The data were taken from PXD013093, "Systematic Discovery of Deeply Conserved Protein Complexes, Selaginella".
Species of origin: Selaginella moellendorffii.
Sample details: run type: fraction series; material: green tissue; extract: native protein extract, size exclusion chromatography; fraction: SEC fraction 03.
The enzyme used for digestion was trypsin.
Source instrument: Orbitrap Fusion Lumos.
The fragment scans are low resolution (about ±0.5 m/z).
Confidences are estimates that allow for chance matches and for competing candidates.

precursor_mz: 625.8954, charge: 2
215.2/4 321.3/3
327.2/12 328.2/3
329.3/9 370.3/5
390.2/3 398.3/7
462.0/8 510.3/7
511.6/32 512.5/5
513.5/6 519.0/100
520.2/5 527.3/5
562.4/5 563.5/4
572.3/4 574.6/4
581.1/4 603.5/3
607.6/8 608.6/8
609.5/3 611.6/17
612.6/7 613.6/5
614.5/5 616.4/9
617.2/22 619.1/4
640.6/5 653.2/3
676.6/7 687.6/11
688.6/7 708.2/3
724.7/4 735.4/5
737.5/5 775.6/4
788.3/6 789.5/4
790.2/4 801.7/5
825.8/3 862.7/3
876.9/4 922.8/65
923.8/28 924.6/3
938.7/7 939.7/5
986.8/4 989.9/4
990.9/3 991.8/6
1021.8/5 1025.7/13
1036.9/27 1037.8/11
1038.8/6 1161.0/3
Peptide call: TLNPTLPILLR
Estimated probability: 0.99
Could also be: n/a
Molecular formula: C58H103N15O15; Theoretical neutral mass: 1249.7758 Da; Precursor error: +0.4 ppm; Bond coverage: 6 of 10; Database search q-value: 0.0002; Protein's organism: Selaginella moellendorffii; Order taken from the database: T1-L2, I8-R11
Annotation:
y5 611.6
y6 724.7
y7 825.8
y8 922.8
y9 1036.9
y9^2+ 519.0
b2 215.2
b3 329.3
b5 527.3
b6 640.6
b7 737.5
p-18^2+ 617.2
y8 iso1 923.8
y9 iso1 1037.8